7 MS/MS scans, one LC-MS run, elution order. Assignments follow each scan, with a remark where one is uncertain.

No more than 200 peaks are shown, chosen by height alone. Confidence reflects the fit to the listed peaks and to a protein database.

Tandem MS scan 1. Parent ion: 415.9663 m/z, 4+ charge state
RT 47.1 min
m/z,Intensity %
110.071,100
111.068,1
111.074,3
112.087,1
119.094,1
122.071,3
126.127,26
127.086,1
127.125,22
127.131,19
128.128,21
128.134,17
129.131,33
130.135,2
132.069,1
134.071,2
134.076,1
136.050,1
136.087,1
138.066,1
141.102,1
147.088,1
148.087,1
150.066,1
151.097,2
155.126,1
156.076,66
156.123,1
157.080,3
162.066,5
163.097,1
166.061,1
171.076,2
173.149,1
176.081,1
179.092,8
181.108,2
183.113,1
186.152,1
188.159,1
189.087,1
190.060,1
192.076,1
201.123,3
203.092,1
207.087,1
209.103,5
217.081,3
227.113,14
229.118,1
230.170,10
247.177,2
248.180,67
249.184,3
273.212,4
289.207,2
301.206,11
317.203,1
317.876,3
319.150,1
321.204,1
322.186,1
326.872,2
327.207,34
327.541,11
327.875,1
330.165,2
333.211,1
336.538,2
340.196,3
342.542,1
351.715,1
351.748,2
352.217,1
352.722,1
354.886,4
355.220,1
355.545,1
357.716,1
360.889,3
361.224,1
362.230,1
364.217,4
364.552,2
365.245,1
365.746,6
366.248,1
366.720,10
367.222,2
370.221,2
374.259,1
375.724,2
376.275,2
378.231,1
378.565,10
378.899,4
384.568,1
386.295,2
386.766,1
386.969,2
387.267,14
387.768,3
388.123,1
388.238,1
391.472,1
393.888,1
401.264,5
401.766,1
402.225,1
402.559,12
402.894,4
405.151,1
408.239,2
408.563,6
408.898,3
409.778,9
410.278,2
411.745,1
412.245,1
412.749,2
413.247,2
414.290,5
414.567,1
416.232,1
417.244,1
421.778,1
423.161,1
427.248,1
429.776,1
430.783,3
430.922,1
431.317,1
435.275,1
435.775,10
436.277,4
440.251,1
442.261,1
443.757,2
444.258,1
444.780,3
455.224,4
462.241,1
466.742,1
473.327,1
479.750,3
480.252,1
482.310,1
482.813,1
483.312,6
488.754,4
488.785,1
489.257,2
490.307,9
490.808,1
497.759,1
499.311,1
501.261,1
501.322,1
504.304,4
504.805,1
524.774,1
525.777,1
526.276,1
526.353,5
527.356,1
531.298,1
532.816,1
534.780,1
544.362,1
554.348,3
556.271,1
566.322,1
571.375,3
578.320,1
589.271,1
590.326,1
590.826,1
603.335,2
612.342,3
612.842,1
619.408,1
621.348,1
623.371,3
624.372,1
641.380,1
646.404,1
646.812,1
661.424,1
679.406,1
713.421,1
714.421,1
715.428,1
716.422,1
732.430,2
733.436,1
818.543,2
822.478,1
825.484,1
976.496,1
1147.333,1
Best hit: no confident match

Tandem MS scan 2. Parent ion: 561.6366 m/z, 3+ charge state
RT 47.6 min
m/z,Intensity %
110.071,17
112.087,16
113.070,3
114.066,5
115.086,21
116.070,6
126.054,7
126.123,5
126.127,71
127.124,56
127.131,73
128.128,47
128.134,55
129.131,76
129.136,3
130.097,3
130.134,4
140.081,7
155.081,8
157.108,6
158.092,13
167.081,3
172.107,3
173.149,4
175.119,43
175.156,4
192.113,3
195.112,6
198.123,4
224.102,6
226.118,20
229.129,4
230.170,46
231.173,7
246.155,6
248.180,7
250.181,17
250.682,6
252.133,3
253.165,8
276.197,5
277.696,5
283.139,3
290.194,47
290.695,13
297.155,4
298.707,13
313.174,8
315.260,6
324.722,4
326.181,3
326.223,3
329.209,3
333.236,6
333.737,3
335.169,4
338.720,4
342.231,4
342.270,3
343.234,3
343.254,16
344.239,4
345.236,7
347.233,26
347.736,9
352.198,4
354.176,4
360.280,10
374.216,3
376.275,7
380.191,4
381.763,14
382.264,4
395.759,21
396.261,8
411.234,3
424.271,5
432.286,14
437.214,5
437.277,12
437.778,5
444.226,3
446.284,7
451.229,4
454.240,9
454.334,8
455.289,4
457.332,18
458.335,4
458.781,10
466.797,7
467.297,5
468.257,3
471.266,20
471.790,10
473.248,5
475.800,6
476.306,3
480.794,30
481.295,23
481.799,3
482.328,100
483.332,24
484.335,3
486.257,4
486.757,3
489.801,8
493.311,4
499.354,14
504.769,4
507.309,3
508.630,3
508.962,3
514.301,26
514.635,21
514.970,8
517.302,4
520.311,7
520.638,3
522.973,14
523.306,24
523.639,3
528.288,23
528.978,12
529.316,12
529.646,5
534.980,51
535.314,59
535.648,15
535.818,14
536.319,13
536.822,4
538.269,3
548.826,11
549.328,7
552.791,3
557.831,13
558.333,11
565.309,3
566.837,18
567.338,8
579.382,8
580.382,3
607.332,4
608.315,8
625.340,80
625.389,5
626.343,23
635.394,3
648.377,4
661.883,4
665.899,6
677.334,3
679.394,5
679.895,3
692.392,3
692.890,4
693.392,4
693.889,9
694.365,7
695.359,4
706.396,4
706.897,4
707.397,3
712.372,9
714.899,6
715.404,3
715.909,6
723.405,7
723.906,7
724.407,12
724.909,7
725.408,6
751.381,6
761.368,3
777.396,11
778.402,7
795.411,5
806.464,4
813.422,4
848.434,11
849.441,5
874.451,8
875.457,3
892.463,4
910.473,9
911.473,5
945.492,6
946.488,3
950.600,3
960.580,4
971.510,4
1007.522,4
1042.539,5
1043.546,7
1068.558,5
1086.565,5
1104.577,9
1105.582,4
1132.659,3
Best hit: no peptide assigned

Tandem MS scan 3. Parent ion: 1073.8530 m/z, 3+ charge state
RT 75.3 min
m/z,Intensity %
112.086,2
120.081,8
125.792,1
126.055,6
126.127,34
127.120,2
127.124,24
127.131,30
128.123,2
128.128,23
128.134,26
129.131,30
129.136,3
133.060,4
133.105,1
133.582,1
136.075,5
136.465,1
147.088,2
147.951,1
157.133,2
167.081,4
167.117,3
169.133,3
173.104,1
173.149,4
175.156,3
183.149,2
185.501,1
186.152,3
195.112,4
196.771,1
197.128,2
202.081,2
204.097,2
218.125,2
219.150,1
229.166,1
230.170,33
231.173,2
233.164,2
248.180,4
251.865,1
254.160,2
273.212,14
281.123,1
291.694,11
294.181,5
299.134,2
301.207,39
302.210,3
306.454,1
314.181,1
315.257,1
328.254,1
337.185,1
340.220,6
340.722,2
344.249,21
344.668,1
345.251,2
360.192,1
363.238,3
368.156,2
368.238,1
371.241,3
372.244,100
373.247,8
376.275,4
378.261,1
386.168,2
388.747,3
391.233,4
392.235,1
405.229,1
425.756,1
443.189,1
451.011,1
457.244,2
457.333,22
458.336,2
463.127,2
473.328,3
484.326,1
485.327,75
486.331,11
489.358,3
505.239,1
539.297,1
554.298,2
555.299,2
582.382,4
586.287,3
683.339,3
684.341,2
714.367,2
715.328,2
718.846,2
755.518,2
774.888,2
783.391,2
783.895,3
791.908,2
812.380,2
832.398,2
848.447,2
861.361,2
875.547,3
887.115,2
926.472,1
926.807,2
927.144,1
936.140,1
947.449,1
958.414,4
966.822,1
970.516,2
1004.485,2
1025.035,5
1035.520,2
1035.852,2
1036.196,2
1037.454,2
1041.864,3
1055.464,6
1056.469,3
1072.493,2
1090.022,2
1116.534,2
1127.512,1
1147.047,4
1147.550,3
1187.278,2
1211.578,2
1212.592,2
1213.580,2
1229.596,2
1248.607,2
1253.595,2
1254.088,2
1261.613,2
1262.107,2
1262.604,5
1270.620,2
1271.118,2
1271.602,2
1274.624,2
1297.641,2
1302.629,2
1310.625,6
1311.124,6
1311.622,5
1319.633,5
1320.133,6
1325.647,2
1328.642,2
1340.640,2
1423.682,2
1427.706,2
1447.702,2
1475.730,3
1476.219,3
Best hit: not identified

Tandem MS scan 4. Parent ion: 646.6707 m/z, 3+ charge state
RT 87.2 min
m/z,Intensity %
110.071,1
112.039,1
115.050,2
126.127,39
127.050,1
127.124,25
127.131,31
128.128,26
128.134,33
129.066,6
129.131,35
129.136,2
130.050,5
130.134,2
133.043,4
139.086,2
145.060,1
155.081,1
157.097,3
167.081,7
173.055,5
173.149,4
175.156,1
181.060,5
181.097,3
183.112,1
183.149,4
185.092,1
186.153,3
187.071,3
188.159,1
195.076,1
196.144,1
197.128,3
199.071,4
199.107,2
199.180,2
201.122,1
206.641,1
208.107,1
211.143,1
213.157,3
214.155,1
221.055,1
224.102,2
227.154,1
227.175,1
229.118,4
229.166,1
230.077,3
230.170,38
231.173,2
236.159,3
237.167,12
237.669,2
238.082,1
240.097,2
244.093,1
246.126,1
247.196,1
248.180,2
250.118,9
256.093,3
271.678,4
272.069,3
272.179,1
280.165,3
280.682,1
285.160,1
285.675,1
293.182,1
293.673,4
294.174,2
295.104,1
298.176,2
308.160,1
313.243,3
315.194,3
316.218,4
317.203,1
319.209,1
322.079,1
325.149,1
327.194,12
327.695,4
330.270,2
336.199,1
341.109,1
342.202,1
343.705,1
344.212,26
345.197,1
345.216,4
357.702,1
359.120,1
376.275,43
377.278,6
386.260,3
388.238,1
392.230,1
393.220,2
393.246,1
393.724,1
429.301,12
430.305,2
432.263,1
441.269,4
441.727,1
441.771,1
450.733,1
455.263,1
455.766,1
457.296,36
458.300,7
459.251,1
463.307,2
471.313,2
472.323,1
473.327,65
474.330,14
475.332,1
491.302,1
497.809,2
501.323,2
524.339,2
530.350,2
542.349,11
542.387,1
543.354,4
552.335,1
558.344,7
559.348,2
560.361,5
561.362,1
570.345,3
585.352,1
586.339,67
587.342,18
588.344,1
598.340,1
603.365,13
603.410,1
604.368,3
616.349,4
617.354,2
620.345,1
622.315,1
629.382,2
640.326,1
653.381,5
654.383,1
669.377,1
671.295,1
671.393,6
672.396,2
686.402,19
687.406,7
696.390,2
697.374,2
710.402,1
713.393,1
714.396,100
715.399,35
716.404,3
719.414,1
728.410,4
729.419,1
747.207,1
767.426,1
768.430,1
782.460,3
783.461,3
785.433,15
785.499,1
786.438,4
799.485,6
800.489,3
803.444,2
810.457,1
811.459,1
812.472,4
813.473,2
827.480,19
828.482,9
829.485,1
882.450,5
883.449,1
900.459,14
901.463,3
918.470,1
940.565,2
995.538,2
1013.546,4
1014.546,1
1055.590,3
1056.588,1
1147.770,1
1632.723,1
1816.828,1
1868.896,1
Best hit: not identified

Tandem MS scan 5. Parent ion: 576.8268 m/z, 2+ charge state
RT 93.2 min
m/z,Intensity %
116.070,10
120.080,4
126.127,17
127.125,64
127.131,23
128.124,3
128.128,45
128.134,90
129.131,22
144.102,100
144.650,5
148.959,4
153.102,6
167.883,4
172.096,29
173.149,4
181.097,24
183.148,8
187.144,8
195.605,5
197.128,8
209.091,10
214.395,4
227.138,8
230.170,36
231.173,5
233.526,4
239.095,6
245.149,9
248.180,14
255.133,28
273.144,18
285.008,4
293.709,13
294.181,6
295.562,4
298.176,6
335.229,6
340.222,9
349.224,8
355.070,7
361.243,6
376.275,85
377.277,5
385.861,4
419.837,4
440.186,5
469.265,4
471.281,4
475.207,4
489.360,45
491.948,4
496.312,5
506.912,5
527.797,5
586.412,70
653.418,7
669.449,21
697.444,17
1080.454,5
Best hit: no confident match

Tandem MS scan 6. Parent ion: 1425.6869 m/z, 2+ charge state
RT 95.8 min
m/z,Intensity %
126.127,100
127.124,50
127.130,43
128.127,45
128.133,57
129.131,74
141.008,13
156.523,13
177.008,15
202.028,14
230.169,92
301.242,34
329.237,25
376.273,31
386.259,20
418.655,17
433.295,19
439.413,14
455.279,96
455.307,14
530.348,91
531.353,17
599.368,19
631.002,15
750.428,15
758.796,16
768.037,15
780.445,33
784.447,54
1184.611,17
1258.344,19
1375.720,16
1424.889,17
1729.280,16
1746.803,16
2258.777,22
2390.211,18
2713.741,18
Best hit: no peptide assigned

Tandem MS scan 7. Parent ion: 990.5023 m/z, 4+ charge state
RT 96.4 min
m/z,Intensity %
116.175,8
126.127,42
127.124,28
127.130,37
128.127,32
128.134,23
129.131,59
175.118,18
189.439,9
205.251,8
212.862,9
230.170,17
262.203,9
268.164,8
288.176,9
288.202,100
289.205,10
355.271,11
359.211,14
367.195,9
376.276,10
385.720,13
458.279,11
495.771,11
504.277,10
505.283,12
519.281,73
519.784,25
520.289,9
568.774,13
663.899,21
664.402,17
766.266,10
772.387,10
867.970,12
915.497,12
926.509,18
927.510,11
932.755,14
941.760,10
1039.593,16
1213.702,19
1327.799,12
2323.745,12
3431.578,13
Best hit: [+229.1629]-EVS[+79.9663]SRPST[+79.9663]PGLSVVSGISATSEDIPNK[+229.1629]IEDLR
Reliability: 0.15
Close rivals: [+229.1629]-EVSS[+79.9663]RPST[+79.9663]PGLSVVSGISATSEDIPNK[+229.1629]IEDLR (prob. 0.10); [+229.1629]-EVS[+79.9663]SRPSTPGLSVVSGIS[+79.9663]ATSEDIPNK[+229.1629]IEDLR (prob. 0.10); [+229.1629]-EVS[+79.9663]SRPSTPGLSVVS[+79.9663]GISATSEDIPNK[+229.1629]IEDLR (prob. 0.05)
Peak assignments under the best match:
reporter ion 126.13
reporter ion 127.12
reporter ion 127.13
reporter ion 128.13
reporter ion 128.13
reporter ion 129.13
y1 175.12
cleaved tag 230.17
internal PGL 268.16
y2 288.20
y2 iso1 289.21
b1 359.21
b5-H3PO4^2 385.72
b2 458.28
y9^2 663.90
y9^2 iso1 664.40
y14^2 915.50
internal PNK[+229.1629]IED 926.51
internal PNK[+229.1629]IED iso1 927.51
y8 1213.70

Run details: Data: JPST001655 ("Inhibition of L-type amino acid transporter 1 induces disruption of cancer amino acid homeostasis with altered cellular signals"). Species sampled: Homo sapiens. Sample details: material: biliary tract cancer cells; strain: KKU-100; time: 15 min; extract: Fe(III)-IMAC phosphopeptide enrichment. The protease here was trypsin. MS/MS acquired on Q Exactive.